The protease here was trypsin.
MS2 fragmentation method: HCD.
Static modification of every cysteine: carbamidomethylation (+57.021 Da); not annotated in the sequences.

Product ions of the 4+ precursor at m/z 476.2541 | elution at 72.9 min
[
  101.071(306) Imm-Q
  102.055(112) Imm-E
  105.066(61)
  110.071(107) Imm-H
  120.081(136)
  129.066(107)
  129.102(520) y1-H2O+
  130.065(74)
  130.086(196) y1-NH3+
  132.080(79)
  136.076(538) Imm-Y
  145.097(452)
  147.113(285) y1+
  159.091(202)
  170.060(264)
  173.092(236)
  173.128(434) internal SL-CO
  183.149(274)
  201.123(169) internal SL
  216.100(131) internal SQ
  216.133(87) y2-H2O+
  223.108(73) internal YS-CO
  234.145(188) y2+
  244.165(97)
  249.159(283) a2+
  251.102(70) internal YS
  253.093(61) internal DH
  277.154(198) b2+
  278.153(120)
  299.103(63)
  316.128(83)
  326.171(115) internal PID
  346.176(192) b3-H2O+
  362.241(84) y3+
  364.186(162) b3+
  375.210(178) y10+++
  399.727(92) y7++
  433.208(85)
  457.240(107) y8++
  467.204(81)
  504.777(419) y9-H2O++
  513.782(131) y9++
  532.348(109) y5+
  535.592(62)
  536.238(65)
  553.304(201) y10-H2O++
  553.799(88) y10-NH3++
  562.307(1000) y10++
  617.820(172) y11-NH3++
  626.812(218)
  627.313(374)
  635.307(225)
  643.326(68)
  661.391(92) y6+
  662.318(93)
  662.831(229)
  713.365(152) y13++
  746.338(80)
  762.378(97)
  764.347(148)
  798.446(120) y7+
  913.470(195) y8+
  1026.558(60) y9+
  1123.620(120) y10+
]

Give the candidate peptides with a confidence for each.
IYSLSSQPIDHEGIKSK
Confidence: near certain, 99%

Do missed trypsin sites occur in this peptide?
The peptide has 1, after K15.

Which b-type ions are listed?
b2 and b3.

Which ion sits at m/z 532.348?
m/z 532.348 is due to y5+, that is, the last 5 residues (GIKSK), charge 1+.

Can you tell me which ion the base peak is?
Identity of m/z 562.307: y10++ - the last 10 residues (PIDHEGIKSK), charge 2+.